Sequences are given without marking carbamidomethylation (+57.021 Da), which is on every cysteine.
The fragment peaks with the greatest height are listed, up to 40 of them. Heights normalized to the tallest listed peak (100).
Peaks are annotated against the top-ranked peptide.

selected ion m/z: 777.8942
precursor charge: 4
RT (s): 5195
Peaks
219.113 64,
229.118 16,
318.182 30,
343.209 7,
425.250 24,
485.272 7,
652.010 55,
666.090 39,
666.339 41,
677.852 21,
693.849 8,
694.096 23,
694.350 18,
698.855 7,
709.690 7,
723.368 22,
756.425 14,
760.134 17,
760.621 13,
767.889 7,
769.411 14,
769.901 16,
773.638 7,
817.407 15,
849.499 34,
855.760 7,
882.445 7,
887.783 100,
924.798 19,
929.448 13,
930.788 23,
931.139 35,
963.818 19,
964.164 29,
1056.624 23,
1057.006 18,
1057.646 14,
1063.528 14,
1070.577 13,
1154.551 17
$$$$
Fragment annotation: 887.783 (y(22)+++) | 219.113 (b(2)+) | 652.010 (y(16)+++) | 849.499 (y(7)+) | 318.182 (b(3)+) | 425.250 (y(7)++) | 930.788 (y(23)+++) | 963.818 (y(24)+++) | 1154.551 (b(10)+) | 229.118 (int(VE)) | 1063.528 (y(18)++) | 485.272 (y(4)-NH3+)
Shortlist:
1) AFVEPYFKGDERETSLQNFPHIEVVR isolated at M+1, 0.50
2) AFVEPYFKGDERETSLQN[+0.9840]FPHIEVVR, 0.05
The 1 Da shift has two readings: isotope or deamidation.

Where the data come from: The sample comes from Homo sapiens. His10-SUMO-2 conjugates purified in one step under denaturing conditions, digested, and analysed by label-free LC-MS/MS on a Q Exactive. Sample conditions: strain: U2OS; treatment: untreated; time: 0 h; extract: His10-SUMO-2 conjugate purification (denaturing). For digestion, trypsin was used. Fragmentation was done with HCD.